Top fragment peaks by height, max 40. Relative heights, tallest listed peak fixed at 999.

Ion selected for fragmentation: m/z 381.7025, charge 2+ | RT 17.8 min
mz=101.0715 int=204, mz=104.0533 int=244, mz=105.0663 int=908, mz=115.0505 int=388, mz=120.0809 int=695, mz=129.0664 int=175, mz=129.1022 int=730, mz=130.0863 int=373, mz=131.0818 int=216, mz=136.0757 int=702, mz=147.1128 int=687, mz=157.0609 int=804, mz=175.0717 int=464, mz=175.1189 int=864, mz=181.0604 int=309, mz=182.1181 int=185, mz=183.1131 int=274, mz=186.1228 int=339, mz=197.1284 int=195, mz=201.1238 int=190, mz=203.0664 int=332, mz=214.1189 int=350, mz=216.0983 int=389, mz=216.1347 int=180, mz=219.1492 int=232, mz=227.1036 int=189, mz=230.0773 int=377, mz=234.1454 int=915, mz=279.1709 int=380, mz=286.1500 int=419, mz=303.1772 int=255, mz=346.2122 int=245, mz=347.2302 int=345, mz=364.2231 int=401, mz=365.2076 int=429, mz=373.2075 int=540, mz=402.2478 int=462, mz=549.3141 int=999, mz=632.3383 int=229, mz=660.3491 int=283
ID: SDNVLSK - 85% / SQAEISK - 10%
Modified residues: none
Molecular formula: C31H55N9O13
Calculated mass: 761.3919 Da
Error: -1.9 ppm
Cleavages seen: 4 of 6
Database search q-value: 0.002
Neutral mass: 761.390 Da
Assigned peaks under the best match:
ion	m/z
y1+	147.11
y2+	234.15
y3+	347.23
b2+	203.07
y1-H2O+	129.10
y1-NH3+	130.09
y2-H2O+	216.13
a2+	175.07

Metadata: organism=Drosophila melanogaster. Experimental condition: extract: affinity pull-down. Digestion was done with trypsin. Measured on Q Exactive (HCD).